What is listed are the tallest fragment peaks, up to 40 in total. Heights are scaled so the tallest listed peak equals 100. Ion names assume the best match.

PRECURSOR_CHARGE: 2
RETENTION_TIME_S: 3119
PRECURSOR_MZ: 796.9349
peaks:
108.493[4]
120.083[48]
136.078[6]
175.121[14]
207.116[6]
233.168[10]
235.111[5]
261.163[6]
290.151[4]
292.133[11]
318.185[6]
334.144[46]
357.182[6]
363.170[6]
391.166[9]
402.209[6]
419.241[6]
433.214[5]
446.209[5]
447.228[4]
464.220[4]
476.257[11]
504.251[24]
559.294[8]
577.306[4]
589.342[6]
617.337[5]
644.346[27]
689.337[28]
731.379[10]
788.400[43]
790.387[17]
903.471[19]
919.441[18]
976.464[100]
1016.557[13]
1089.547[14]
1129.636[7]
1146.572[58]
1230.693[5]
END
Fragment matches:
mz,ion
689.337,y7
790.387,y8 +T
903.471,y9 +L
1016.557,y10 +I
1230.693,y12 +TL
235.111,b2 +AY
292.133,b3 +G
363.170,b4 +A
464.220,b5 +T
577.306,b6 +L
1129.636,b12
446.209,b5-H2O
559.294,b6-H2O
207.116,a2
136.078,immonium Y
Ranked matches:
#1 AYGATLILTPGAEGMK, probability 0.99
Modified residues: none | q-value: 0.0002 | Taxon: Carnobacterium maltaromaticum | Neutral mass: 1591.855 Da

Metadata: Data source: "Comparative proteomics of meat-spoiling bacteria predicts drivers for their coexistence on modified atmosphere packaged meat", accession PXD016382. The sample: material: bacterial cells; medium: meat simulation medium; time: exponential growth phase. Digestion enzyme: trypsin. Precursors were fragmented using HCD; instrument: Q Exactive HF-X.